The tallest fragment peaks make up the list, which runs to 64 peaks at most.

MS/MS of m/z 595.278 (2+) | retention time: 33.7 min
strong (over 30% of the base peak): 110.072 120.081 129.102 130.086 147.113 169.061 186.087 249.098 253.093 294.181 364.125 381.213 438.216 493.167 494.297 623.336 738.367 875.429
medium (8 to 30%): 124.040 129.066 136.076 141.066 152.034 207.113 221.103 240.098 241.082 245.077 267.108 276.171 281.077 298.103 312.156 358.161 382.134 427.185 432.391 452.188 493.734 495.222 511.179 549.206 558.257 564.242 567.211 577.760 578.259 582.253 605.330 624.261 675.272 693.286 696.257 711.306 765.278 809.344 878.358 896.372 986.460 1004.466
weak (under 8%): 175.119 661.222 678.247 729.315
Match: GQEHDELSFK [confident]
Elemental formula: C51H76N14O19 | Calculated monoisotopic mass: 1188.5411 Da | Backbone bonds with an ion: 8 of 9 | Protein's organism: Homo sapiens
Peaks accounted for: [(110.072, "Imm-H"), (120.081, "Imm-F"), (129.102, "y1-H2O"), (130.086, "y1-NH3"), (147.113, "y1"), (169.061, "b2-NH3"), (186.087, "b2"), (245.077, "DE internal"), (249.098, "EH-H2O internal"), (253.093, "HD internal"), (267.108, "EH internal"), (276.171, "y2-H2O"), (294.181, "y2"), (298.103, "b3-NH3"), (358.161, "DEL internal"), (364.125, "EHD-H2O internal"), (381.213, "y3"), (382.134, "EHD internal"), (438.216, "y7²⁺"), (452.188, "b4"), (493.734, "y8-H2O²⁺"), (494.297, "y4"), (495.222, "HDEL internal"), (511.179, "EHDE internal"), (549.206, "b5-H2O"), (558.257, "y9-NH3²⁺"), (567.211, "b5"), (605.330, "y5-H2O"), (623.336, "y5"), (678.247, "b6-H2O"), (696.257, "b6"), (738.367, "y6"), (809.344, "b7"), (875.429, "y7"), (878.358, "b8-H2O"), (896.372, "b8"), (986.460, "y8-H2O"), (1004.466, "y8")]

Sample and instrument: The sample was prepared from Homo sapiens. Acquired with HCD fragmentation.